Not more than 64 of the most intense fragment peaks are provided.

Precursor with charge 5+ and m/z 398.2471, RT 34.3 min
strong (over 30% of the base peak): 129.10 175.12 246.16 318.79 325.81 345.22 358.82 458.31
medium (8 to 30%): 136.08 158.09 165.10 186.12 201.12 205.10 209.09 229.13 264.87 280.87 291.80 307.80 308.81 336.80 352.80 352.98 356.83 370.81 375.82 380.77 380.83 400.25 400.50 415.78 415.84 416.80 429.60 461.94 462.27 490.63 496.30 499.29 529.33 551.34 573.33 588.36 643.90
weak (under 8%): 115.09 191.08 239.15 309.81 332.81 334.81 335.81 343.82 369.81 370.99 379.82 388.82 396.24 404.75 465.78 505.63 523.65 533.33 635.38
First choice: KVRVWRYLKGKDLVAR
Match confidence: 90%
Also possible: n/a
PTMs: none
Error: -0.6 ppm
Share of listed intensity explained: 37%
Bond coverage: 7 of 15
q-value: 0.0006
From protein: Agrin (AGRN, O00468)
Position in protein: 67-82
Peak assignments:
- 175.12: y(1)
- 246.16: y(2)
- 345.22: y(3)
- 458.31: y(4)
- 573.33: y(5)
- 551.34: b(8)^2
- 643.90: b(10)^2
- 429.60: b(10)^3
- 158.09: y(1)-NH3
- 229.13: y(2)-NH3
- 404.75: b(6)-NH3^2
- 635.38: b(10)-NH3^2
- 462.27: internal-YLKG
- 136.08: imm Y

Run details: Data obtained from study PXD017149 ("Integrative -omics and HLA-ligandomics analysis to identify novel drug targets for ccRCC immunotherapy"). The sample comes from Homo sapiens. Take into account that no protease digestion was applied to these peptides. Measured on LTQ Orbitrap (HCD).